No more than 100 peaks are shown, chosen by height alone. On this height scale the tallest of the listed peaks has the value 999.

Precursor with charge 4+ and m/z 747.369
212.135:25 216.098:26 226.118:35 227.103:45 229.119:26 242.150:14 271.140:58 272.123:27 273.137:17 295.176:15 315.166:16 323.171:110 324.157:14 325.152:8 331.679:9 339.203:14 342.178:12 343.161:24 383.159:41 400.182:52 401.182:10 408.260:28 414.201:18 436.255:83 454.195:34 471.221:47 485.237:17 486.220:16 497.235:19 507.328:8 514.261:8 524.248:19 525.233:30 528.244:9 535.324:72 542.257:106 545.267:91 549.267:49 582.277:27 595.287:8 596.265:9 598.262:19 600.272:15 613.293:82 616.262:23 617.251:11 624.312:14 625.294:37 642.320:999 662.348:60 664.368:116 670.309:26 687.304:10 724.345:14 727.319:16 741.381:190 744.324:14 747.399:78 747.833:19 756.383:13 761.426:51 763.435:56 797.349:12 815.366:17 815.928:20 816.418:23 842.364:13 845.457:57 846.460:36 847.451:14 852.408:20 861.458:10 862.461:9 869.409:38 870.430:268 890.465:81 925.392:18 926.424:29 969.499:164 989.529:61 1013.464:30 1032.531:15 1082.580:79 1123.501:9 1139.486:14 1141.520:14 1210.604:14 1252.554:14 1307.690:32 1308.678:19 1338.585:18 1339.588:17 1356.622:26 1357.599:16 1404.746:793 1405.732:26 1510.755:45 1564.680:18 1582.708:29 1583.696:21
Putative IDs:
1. AQAEAAAQQGSQSQPEPPQIVEVPPSGER (99%)
PTMs: none | Formula: C125H200N38O47 | Monoisotopic mass: 2985.4428 Da | Matched intensity: 74% | Cleavages seen: 17 of 28 | From protein: Uncharacterized protein (SMACR_02575, A0A8S8ZX49) | Residues: 250-278 | Protein's organism: Sordaria macrospora | Neutral mass: 2985.447 Da
Assigned peaks: 216.098 y_4-NH3++ | 226.118 internal QP | 227.103 internal PE | 229.119 internal VE | 242.150 internal QI | 271.140 b_3 | 272.123 internal AEA | 273.137 y_5++ | 323.171 internal PPQ | 324.157 internal PEP | 339.203 internal PQI | 342.178 internal AAAQ | 343.161 internal AEAA | 383.159 b_4-NH3 | 400.182 b_4 | 401.182 b_4 M+1 | 436.255 internal PPQI | 454.195 b_5-NH3 | 471.221 b_5 | 514.261 a_6 | 524.248 b_6-H2O | 525.233 b_6-NH3 | 528.244 y_5-NH3 | 535.324 internal PPQIV | 542.257 b_6 | 545.267 y_5 | 549.267 internal PEPPQ | 595.287 b_7-H2O | 596.265 b_7-NH3 | 613.293 b_7 | 624.312 y_6-H2O | 625.294 y_6-NH3 | 642.320 y_6 | 662.348 internal PEPPQI | 664.368 internal PPQIVE | 815.928 y_15++ | 869.409 b_9 | 870.430 y_8 | 926.424 b_10 | 969.499 y_9 | 1013.464 b_11 | 1082.580 y_10 | 1123.501 b_12-H2O | 1141.520 b_12 | 1307.690 y_12 | 1356.622 b_14 | 1404.746 y_13 | 1582.708 b_16

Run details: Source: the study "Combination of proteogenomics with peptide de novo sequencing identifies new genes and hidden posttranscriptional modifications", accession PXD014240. The sample was taken from Sordaria macrospora. Sample details: strain: R19027 (wild type); genotype: wild type; genome: PRJNA391581; material: mycelium; time: 7 days; medium: BMM liquid medium; method: trypsin digestion, pH 8. Proteins were proteolysed with trypsin.